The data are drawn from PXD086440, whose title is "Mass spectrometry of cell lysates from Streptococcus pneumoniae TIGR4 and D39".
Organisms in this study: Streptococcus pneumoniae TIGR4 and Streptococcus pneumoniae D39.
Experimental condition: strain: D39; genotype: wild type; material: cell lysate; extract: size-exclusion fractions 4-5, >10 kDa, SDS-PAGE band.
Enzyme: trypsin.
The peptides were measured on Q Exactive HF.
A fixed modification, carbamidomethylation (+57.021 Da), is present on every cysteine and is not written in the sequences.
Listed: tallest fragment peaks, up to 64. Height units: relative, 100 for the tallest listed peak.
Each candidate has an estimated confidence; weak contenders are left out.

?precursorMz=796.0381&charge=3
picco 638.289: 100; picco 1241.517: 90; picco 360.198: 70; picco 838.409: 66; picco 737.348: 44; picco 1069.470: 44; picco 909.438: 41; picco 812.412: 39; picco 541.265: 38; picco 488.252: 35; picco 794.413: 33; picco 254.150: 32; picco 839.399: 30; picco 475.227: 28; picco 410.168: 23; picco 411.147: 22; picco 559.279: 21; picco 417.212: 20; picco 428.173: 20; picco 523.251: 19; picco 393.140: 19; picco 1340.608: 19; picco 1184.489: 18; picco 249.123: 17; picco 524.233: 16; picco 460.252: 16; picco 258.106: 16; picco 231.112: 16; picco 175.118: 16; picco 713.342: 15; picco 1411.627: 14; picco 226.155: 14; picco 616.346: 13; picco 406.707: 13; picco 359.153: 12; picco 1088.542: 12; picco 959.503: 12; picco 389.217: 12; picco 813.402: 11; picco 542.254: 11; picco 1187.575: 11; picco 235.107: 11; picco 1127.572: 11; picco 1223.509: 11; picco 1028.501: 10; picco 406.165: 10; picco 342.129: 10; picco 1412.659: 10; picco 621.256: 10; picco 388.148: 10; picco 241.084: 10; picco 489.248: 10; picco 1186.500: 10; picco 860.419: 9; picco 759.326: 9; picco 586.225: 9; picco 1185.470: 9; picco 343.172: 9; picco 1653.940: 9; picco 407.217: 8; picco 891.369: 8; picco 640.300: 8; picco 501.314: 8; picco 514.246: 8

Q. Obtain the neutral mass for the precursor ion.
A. Multiplying (m/z − 1.00728) by 3 gives a neutral mass of 2385.092 Da.

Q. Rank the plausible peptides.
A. QETSIPGVYAVGDCATVYDNAR
Probability: 99%
Runners-up: none in contention

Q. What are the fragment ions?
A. y1 175.118, y3 360.198, y4 475.227, y5 638.289, y6 737.348, y7 838.409, y8 909.438, y9 1069.470, y10 1184.489, y11 1241.517, y11²⁺ 621.256, y12 1340.608, y13 1411.627, b2 258.106, b3 359.153, b5 559.279, b7 713.342, b8 812.412, y3-NH3 343.172, y11-H2O 1223.509, b2-NH3 241.084, b3-NH3 342.129, b4-H2O 428.173, b5-H2O 541.265, b5-NH3 542.254, b8-H2O 794.413, b10-H2O 1028.501, b11-H2O 1127.572, int. YA 235.107, int. PGV 254.150, int. YDN 393.140, int. PGVY 417.212, int. PGVYA 488.252